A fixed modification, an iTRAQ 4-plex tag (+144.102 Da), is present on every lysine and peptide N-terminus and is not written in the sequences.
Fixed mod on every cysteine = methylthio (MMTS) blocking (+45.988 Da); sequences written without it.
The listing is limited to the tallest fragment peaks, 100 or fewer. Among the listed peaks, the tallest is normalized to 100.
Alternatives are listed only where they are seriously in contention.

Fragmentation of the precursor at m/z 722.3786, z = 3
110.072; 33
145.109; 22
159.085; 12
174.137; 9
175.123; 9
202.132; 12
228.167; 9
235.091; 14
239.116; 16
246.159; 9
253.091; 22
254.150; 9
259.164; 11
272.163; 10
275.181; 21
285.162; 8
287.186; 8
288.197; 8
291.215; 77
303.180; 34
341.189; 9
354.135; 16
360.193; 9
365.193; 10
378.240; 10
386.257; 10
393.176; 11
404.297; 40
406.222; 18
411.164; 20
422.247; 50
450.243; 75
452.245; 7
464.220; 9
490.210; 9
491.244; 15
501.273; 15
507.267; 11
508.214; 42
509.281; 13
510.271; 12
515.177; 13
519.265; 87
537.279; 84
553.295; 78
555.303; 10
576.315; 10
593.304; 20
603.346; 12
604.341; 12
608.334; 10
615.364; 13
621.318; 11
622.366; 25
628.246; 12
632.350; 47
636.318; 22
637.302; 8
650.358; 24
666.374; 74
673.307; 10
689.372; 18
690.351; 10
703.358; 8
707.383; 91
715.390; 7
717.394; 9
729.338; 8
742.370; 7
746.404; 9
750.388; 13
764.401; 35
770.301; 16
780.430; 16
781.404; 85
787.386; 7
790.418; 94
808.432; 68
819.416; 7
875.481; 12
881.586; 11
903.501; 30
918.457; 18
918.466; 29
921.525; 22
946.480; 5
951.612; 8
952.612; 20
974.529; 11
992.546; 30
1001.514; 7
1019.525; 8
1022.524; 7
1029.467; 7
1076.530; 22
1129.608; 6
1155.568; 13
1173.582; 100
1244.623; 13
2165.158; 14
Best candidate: GTFSLGTLAPGTHDICIK
Confidence: high
Elemental formula: C90[13C]6H157N23[15N]2O27S2
Calculated monoisotopic mass: 2164.1264 Da
Mass error: -5.7 ppm
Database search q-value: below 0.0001
Measured neutral mass: 2164.114 Da
Stretches of unproven order: none
Identified fragments: 291.215 (y1) | 404.297 (y2) | 553.295 (y3) | 666.374 (y4) | 781.404 (y5) | 918.466 (y6) | 1019.525 (y7) | 1076.530 (y8) | 1173.582 (y9) | 1244.623 (y10) | 202.132 (b1) | 303.180 (b2) | 450.243 (b3) | 537.279 (b4) | 650.358 (b5) | 707.383 (b6) | 808.432 (b7) | 921.525 (b8) | 992.546 (b9) | 750.388 (b14^2) | 1001.514 (y7-18) | 1155.568 (y9-18) | 519.265 (b4-18) | 632.350 (b5-18) | 689.372 (b6-18) | 790.418 (b7-18) | 903.501 (b8-18) | 974.529 (b9-18) | 174.137 (a1) | 275.181 (a2) | 422.247 (a3) | 509.281 (a4) | 622.366 (a5) | 239.116 (int TH) | 253.091 (int HD) | 254.150 (int LGT-18) | 272.163 (int LGT) | 411.164 (int GTHD) | 508.214 (int PGTHD) | 515.177 (int HDIC) | 110.072 (imm. H) | 145.109 (whole tag)

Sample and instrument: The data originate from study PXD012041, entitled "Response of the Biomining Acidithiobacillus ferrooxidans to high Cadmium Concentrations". The sample derives from Acidithiobacillus ferrooxidans ATCC 53993. The study asks how the biomining acidophile Acidithiobacillus ferrooxidans ATCC 53993 copes with high cadmium concentrations. Cells grown without cadmium, cells adapted to 100 mM CdSO4 and cells given a 60 min shock in 75 mM CdSO4 were compared by iTRAQ 4-plex quantitative proteomics. The three labelled samples were pooled into one mix, which was injected three times as technical replicates. Cells washed, sonicated; proteins precipitated, reduced (TCEP), alkylated (MMTS), trypsin-digested, iTRAQ 4-plex labelled (114 control, 115 adapted 100 mM CdSO4, 116 75 mM CdSO4 shock), pooled; nanoLC C18 250 min gradient, TripleTOF 5600 IDA. Conditions of this sample: strain: ATCC 53993; material: cells; itraq mix: control (114), adapted to 100 mM CdSO4 (115), 60 min shock in 75 mM CdSO4 (116). Peptides were generated by digestion with trypsin. MS/MS acquired on TripleTOF 5600.